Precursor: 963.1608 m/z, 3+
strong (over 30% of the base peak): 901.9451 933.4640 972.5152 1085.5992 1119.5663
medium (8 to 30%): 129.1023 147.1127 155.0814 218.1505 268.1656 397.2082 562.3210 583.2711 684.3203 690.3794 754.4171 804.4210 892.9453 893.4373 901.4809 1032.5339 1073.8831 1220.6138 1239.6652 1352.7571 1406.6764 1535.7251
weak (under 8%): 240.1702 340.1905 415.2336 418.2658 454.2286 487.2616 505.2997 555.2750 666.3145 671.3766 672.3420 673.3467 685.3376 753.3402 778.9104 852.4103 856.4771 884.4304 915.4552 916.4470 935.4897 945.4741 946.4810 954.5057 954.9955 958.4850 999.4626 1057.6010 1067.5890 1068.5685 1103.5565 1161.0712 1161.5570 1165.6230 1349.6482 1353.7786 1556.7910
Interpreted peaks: 129.1023 -> y1-H2O, 147.1127 -> y1, 155.0814 -> internal-PG, 218.1505 -> y2, 268.1656 -> internal-IPG, 397.2082 -> internal-PGIE, 415.2336 -> b4, 418.2658 -> y4, 454.2286 -> internal-NPLE, 505.2997 -> y5, 562.3210 -> y6, 583.2711 -> internal-PGIEGE, 671.3766 -> internal-PLEFAI, 673.3467 -> y7-NH3, 690.3794 -> y7, 754.4171 -> b7, 804.4210 -> y8, 892.9453 -> y18-H2O++, 893.4373 -> y18-NH3++, 901.4809 -> b8, 901.9451 -> y18++, 915.4552 -> y9-H2O, 916.4470 -> y9-NH3, 933.4640 -> y9, 954.5057 -> b9-H2O, 958.4850 -> y19++, 972.5152 -> b9, 1032.5339 -> y10, 1057.6010 -> a10, 1067.5890 -> b10-H2O, 1068.5685 -> b10-NH3, 1085.5992 -> b10, 1119.5663 -> y11, 1165.6230 -> b11-NH3, 1220.6138 -> y12, 1239.6652 -> b12, 1349.6482 -> y13, 1352.7571 -> b13, 1406.6764 -> y14, 1535.7251 -> y15
Sequence: TKANPLEFAIPGIEGETSVENQGSSLAK, probability 0.99
Molecular formula: C125H203N33O45
Monoisotopic mass: 2886.4611 Da
Error: -0.2 ppm
Explained intensity: 83%
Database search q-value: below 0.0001
Organism: Akkermansia muciniphila
Order not fixed by the main ion series: T1-N4, P5-E7, P11-G12, S25-L26

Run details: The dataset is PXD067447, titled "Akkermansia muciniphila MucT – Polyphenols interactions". The sample analysed here came from Akkermansia muciniphila ATCC BAA-835. Cell pellets lysed by sonication in Tris buffer, proteins reduced, alkylated and trypsin digested; peptides analysed by nanoLC-MS/MS on an nLC1000 with an Orbitrap Exploris 480. The sample: strain: MucT (ATCC BAA-835); material: cells; medium: basal medium; treatment: vehicle control; time: 21 h. Proteolysis: trypsin. Fragmentation was carried out by HCD, with Orbitrap Exploris 480 as the instrument.